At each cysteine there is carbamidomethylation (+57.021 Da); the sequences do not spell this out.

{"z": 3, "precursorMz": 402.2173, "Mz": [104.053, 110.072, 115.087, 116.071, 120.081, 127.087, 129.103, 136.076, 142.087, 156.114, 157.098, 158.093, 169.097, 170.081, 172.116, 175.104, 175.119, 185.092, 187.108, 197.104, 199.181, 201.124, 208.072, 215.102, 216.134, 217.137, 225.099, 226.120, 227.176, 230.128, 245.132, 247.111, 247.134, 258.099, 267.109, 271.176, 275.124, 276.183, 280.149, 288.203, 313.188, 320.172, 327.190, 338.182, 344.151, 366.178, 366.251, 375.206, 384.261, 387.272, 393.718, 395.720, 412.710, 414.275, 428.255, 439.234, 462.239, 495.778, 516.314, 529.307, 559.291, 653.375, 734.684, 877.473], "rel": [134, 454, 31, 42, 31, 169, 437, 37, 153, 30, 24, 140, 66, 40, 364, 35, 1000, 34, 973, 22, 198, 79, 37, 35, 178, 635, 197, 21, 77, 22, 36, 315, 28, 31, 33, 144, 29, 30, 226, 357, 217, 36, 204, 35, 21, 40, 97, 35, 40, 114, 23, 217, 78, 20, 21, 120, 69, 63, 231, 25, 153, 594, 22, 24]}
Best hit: DVLSHHEVLR
Probability correct: 99%
PTMs: none
Chemical formula: C52H85N17O16
Calculated mass: 1203.6360 Da
Matched intensity: 54%
Cleavages seen: 8 of 9
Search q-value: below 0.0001
Source protein: Serine--tRNA ligase, cytoplasmic (NCU01443, Q7RWF9)
Position in protein: 142-151
Taxon: Neurospora crassa
Measured neutral mass: 1203.630 Da
Order not fixed by the main ion series: D1-V2
Peak assignments: y1 +R (175.119), y2 +L (288.203), y3 +V (387.272), y4 +E (516.314), y5 +H (653.375), y5++ (327.190), y6++ +H (395.720), y7++ +S (439.234), y8++ +L (495.778), b2 +DV (215.102), y1-NH3 (158.093), y2-NH3 (271.176), a2 (187.108), int(SH-CO) (197.104), int(LS) (201.124), int(SH) (225.099), int(HE) (267.109), int(HH) (275.124), int(LSH-H2O) (320.172), int(LSH) (338.182), int(HEV) (366.178), immonium H (110.072)

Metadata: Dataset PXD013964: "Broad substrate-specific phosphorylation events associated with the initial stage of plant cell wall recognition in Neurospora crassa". Taxonomy: Neurospora crassa. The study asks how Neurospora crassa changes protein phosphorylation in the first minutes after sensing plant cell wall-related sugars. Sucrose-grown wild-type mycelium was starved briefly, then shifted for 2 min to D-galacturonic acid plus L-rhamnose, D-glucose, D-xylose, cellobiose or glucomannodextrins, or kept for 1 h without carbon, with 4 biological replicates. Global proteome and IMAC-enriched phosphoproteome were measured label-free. Experimental condition: strain: FGSC 2489; genotype: wild type; medium: Vogel's salts, pre-grown on 2% sucrose; treatment: D-galacturonic acid + L-rhamnose; dose: 1 mM each; time: 2 minute. Enzyme: trypsin. Acquisition was done on Q Exactive.